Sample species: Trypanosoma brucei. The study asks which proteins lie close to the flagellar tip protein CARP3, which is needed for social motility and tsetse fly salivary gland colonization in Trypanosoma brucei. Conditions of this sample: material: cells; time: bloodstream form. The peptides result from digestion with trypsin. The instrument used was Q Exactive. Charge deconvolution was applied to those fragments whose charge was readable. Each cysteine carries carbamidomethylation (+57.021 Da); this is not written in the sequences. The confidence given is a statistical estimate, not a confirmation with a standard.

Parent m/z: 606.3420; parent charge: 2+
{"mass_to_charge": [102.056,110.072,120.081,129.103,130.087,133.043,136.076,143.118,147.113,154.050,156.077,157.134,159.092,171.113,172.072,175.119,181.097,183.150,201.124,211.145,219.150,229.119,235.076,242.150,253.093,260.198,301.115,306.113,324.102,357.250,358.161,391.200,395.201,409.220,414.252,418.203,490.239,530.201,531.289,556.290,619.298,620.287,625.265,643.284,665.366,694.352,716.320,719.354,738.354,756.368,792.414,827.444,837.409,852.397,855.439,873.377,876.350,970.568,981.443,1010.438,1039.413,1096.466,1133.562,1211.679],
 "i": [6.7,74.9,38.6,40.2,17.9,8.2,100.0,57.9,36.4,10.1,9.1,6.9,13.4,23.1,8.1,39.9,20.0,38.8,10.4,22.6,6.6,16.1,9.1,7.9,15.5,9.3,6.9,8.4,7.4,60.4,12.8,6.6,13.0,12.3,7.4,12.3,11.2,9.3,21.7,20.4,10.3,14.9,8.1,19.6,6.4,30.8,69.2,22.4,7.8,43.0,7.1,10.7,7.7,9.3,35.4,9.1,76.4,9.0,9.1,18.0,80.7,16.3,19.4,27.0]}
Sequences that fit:
1. HN(+0.98)NYILVPIK (confidence 98%)
Error: -1.3 ppm
Protein's organism: Trypanosoma brucei
Marked peaks: {"147.113": "y1", "260.198": "y2", "357.250": "y3", "253.093": "b2", "530.201": "b4", "643.284": "b5", "756.368": "b6", "855.439": "b7", "129.103": "y1-H2O", "130.087": "y1-NH3", "738.354": "b6-H2O", "827.444": "a7", "1211.679": "parent", "391.200": "int NYI", "110.072": "imm(H)", "136.076": "imm(Y)"}